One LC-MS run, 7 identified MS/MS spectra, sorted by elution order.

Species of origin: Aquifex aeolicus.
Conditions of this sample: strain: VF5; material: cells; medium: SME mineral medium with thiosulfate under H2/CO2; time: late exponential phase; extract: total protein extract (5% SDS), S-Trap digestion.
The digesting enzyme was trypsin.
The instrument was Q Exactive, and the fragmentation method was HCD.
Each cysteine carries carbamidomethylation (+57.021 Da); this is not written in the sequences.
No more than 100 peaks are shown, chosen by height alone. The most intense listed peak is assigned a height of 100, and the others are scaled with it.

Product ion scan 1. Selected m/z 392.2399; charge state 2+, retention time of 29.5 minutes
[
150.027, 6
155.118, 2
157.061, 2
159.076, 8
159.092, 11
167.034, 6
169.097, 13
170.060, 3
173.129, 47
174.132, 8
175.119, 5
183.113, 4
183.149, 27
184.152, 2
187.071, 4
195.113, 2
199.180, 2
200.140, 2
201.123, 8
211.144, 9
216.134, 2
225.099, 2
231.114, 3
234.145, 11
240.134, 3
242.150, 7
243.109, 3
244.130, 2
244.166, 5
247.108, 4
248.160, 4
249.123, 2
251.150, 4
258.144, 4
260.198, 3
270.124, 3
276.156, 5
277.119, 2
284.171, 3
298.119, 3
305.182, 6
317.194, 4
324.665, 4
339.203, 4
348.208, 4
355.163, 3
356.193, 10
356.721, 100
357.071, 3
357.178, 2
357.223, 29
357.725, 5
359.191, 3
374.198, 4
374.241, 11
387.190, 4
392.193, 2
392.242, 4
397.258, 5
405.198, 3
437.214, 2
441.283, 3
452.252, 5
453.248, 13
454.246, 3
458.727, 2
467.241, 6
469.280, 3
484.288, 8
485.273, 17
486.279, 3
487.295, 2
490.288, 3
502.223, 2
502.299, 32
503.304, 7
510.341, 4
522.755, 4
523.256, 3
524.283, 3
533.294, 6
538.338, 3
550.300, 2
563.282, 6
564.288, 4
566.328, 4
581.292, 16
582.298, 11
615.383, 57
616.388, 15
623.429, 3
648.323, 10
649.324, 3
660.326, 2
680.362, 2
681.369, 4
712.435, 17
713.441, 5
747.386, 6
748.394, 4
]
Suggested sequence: APIQNIK
Confidence: 0.98
Elemental formula: C35H62N10O10; Measured neutral mass: 782.465 Da
Peak annotations: 260.198 y2; 374.241 y3; 502.299 y4; 615.383 y5; 712.435 y6; 356.721 y6^2; 169.097 b2; 524.283 b5; 484.288 y4-18; 485.273 y4-17; 348.208 y6-17^2; 392.242 precursor^2; 339.203 internal PIQ; 356.193 internal IQN; 453.248 internal PIQN; 469.280 internal IQNI; 566.328 internal PIQNI; 357.223 y6^2 M+1; 357.725 y6^2 M+2; 486.279 y4-17 M+1; 503.304 y4 M+1; 616.388 y5 M+1; 713.441 y6 M+1

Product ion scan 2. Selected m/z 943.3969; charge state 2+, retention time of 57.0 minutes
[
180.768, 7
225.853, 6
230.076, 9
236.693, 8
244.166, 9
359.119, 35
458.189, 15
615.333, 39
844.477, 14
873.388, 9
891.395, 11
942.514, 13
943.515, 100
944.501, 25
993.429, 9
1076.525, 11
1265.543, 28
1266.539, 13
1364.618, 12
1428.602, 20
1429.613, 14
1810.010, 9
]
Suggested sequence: DNEVYGNTGGQESGM(+15.99)SPK
Confidence: 0.90
Elemental formula: C75H116N22O33S; Measured neutral mass: 1884.779 Da
Peak annotations: 244.166 y2; 993.429 y10; 1265.543 y13; 1428.602 y14; 230.076 b2; 359.119 b3; 458.189 b4; 1266.539 y13 M+1; 1429.613 y14 M+1

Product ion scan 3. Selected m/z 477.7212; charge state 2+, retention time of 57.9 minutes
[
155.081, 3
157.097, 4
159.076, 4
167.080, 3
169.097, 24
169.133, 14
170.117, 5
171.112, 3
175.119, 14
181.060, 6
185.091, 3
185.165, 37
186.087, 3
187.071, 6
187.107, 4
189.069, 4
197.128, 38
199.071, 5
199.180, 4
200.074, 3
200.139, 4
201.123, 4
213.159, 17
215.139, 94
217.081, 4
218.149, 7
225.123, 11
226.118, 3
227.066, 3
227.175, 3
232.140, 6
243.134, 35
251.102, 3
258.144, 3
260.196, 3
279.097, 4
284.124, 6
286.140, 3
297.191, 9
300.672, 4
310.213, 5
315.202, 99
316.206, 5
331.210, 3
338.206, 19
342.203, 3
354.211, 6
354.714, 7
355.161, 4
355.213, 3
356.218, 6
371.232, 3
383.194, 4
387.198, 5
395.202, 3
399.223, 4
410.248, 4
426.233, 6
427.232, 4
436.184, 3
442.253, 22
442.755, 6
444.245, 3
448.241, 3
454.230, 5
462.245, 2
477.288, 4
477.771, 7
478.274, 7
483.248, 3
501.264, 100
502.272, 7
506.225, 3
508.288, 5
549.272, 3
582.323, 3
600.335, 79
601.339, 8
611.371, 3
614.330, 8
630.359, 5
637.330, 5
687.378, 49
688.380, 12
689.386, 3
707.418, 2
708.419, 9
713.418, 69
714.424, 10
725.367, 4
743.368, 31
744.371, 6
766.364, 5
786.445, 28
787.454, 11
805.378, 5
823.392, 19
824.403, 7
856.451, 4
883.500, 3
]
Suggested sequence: MGEELYGR
Confidence: 0.90
Elemental formula: C40H63N11O14S; Measured neutral mass: 953.428 Da
Peak annotations: 175.119 y1; 232.140 y2; 395.202 y3; 508.288 y4; 637.330 y5; 766.364 y6; 823.392 y7; 189.069 b2; 805.378 y7-18; 824.403 y7 M+1

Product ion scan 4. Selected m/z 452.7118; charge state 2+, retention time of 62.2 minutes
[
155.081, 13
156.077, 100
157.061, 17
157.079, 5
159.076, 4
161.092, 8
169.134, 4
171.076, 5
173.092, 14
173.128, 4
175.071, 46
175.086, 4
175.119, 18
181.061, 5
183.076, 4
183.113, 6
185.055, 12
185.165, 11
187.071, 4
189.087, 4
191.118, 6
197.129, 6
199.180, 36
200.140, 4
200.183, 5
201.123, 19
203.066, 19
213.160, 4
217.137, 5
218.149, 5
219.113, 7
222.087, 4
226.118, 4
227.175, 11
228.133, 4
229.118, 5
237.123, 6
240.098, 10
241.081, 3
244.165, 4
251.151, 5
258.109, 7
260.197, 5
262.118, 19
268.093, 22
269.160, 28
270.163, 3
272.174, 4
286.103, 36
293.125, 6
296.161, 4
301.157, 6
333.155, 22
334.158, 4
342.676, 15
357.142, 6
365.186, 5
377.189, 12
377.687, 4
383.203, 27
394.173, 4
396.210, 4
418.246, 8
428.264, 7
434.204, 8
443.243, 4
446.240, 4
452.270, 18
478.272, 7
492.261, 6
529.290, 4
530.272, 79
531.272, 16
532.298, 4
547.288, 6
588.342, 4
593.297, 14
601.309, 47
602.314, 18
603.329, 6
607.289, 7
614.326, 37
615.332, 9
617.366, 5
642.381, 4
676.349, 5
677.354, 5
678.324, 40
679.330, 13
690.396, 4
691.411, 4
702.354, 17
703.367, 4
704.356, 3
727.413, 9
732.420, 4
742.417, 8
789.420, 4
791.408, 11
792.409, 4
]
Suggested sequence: DSTAFNIH
Confidence: 0.99
Elemental formula: C39H57N11O14; Measured neutral mass: 903.409 Da
Peak annotations: 156.077 y1; 269.160 y2; 383.203 y3; 530.272 y4; 601.309 y5; 301.157 y5^2; 702.354 y6; 203.066 b2; 251.151 y2-18; 342.676 y6-18^2; 185.055 b2-18; 286.103 b3-18; 357.142 b4-18; 175.071 a2; 155.081 internal TA-18; 161.092 internal ST-28; 171.076 internal ST-18; 173.092 internal TA; 189.087 internal ST; 191.118 internal AF-28; 200.140 internal NI-28; 219.113 internal AF; 228.133 internal NI; 262.118 internal FN; 333.155 internal AFN; 434.204 internal TAFN; 446.240 internal AFNI; 157.079 y1 M+1; 270.163 y2 M+1; 334.158 internal AFN M+1; 531.272 y4 M+1; 602.314 y5 M+1

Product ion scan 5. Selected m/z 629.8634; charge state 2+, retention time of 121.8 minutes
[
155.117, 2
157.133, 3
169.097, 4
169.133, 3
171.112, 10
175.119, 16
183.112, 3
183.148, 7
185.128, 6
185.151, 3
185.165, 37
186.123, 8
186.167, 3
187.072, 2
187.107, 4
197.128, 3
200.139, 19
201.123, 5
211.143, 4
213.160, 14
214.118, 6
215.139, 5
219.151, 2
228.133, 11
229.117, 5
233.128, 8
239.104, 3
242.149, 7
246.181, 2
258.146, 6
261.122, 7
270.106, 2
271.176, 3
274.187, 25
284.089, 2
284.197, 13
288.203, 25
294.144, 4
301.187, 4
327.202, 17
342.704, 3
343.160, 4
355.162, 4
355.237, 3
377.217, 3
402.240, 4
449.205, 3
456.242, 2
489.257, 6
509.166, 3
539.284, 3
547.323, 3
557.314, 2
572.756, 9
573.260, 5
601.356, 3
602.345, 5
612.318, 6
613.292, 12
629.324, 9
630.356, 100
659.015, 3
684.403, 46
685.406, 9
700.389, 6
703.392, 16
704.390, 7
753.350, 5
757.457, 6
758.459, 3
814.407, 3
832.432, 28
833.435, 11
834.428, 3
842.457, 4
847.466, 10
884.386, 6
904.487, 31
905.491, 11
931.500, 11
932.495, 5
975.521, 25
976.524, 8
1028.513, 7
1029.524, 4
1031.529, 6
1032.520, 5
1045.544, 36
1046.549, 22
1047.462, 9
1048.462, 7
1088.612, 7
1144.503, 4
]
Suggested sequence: GILAGYPVVDVR
Confidence: 0.99
Elemental formula: C58H95N15O16; Measured neutral mass: 1257.712 Da
Peak annotations: 175.119 y1; 274.187 y2; 684.403 y6; 342.704 y6^2; 847.466 y7; 904.487 y8; 975.521 y9; 1088.612 y10; 601.356 y11^2; 171.112 b2; 284.197 b3; 355.237 b4; 242.149 internal LAG; 685.406 y6 M+1; 905.491 y8 M+1; 976.524 y9 M+1

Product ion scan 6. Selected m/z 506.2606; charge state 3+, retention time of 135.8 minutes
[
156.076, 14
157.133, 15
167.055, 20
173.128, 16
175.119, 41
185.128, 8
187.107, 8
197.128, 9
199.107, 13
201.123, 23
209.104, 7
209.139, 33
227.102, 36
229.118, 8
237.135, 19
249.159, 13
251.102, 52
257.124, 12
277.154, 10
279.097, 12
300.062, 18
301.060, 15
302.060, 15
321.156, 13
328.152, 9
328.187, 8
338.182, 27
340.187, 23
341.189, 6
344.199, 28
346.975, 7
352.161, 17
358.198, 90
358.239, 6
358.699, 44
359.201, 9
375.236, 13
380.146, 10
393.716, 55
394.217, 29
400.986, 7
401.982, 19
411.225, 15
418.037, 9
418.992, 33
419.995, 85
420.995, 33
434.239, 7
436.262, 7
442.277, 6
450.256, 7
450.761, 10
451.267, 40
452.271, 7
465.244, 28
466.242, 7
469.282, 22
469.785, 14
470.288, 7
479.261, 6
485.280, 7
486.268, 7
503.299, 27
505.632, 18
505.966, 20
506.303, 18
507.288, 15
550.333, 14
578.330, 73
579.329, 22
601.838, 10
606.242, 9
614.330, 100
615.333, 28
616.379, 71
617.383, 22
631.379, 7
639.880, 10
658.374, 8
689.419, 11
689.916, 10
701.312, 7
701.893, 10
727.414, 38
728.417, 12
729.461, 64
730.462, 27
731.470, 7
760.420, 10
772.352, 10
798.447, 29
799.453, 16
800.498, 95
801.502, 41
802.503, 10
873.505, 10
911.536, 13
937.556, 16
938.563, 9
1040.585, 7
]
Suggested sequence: DYTPEIAIYLYR
Confidence: 0.99
Elemental formula: C72H105N15O21; Measured neutral mass: 1515.760 Da
Peak annotations: 175.119 y1; 338.182 y2; 451.267 y3; 614.330 y4; 727.414 y5; 798.447 y6; 911.536 y7; 1040.585 y8; 279.097 b2; 380.146 b3; 606.242 b5; 321.156 y2-17; 434.239 y3-17; 701.312 b6-18; 772.352 b7-18; 251.102 a2; 328.152 internal TPE; 340.187 internal PEI; 411.225 internal PEIA; 341.189 internal PEI M+1; 452.271 y3 M+1; 615.333 y4 M+1; 728.417 y5 M+1; 799.453 y6 M+1

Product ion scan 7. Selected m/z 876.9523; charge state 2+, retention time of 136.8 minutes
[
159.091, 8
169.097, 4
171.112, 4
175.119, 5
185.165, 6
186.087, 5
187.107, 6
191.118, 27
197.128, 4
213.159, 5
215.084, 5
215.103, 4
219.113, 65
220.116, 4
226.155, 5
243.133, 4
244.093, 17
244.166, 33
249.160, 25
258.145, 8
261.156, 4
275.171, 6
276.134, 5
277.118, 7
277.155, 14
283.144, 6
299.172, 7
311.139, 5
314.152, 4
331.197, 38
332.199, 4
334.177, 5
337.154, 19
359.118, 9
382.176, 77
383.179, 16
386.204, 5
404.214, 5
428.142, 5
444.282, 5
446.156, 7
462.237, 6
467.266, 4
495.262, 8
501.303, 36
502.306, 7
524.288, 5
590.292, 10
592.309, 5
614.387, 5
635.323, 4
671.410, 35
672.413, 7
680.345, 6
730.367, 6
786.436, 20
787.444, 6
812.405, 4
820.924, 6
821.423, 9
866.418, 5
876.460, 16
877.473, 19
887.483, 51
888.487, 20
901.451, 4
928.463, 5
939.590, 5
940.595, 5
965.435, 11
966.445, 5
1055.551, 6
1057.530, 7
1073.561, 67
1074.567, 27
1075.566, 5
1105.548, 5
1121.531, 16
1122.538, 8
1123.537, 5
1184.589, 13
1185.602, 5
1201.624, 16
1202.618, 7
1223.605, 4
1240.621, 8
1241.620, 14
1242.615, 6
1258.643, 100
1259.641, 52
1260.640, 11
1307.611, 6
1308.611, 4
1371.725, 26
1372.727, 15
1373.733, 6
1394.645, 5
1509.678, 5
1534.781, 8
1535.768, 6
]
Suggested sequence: AFYLGQWTDGIGLSPK
Confidence: 0.99
Elemental formula: C83H121N19O23; Measured neutral mass: 1751.890 Da
Peak annotations: 244.166 y2; 331.197 y3; 444.282 y4; 501.303 y5; 614.387 y6; 671.410 y7; 786.436 y8; 887.483 y9; 1073.561 y10; 1201.624 y11; 1258.643 y12; 1371.725 y13; 1534.781 y14; 219.113 b2; 382.176 b3; 495.262 b4; 680.345 b6; 866.418 b7; 226.155 y2-18; 1055.551 y10-18; 1184.589 y11-17; 592.309 y11-18^2; 1240.621 y12-18; 1241.620 y12-17; 191.118 a2; 467.266 a4; 171.112 internal LG; 186.087 internal GQ; 249.160 internal YL-28; 258.145 internal GLS; 277.155 internal YL; 283.144 internal FY-28; 299.172 internal LGQ; 311.139 internal FY; 334.177 internal YLG; 462.237 internal YLGQ; 159.091 imm. W; 220.116 b2 M+1; 332.199 y3 M+1; 383.179 b3 M+1; 502.306 y5 M+1; 672.413 y7 M+1; 787.444 y8 M+1; 888.487 y9 M+1; 1074.567 y10 M+1; 1075.566 y10 M+2; 1185.602 y11-17 M+1; 1202.618 y11 M+1; 1242.615 y12-17 M+1; 1259.641 y12 M+1; 1260.640 y12 M+2; 1372.727 y13 M+1; 1373.733 y13 M+2